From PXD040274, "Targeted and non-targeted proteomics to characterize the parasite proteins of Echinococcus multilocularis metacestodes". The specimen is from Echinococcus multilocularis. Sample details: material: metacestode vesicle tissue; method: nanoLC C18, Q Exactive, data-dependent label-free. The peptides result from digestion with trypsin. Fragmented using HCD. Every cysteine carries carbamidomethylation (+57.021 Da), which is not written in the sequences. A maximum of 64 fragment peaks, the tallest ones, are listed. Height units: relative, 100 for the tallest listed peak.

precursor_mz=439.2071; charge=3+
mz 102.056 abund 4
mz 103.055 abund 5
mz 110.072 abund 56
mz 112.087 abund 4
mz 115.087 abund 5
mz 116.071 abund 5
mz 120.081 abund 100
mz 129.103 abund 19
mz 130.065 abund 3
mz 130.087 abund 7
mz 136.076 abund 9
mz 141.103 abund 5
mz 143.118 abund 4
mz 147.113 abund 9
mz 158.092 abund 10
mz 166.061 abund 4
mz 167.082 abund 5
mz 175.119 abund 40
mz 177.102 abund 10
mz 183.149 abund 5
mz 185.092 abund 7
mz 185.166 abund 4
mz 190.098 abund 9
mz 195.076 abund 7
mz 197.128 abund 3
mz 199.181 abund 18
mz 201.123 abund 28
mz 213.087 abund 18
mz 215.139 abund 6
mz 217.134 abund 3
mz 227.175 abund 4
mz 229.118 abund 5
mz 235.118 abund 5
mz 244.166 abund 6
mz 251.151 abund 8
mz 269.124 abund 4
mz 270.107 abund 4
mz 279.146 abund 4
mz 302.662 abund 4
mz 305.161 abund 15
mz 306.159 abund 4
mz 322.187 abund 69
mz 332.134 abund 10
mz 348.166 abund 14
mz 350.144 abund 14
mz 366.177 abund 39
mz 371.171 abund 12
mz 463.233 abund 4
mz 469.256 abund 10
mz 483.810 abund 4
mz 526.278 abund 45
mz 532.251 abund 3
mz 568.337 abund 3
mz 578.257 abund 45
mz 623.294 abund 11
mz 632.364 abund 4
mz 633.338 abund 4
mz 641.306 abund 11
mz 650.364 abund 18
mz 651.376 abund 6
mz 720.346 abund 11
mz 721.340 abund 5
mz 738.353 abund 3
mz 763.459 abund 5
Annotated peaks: 175.119: y1 +R | 322.187: y2 +F | 469.256: y3 +F | 526.278: y4 +G | 641.306: y5 +D | 738.353: y6 +P | 229.118: b2 +DI | 366.177: b3 +H | 463.233: b4 +P | 578.257: b5 +D | 158.092: y1-NH3 | 305.161: y2-NH3 | 623.294: y5-H2O | 720.346: y6-H2O | 348.166: b3-H2O | 201.123: a2 | 185.092: PD-CO internal | 213.087: PD internal | 235.118: HP internal | 251.151: IH internal | 270.107: PDG internal | 350.144: HPD internal | 110.072: Imm-H | 112.087: Imm-R-NH3 | 120.081: Imm-F
Peptide: DIHPDPDGFFR (confidence 99%)
Mods: none; Molecular formula: C60H82N16O18; Theoretical neutral mass: 1314.5993 Da; Precursor error: +0.1 ppm; Explained intensity: 70%; Bond coverage: 9 of 10; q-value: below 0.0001; From protein: Zinc phosphodiesterase elac protein 1 (EmuJ_000149350, A0A087VZW8); Observed mass: 1314.599 Da; Order not fixed by the main ion series: D1-I2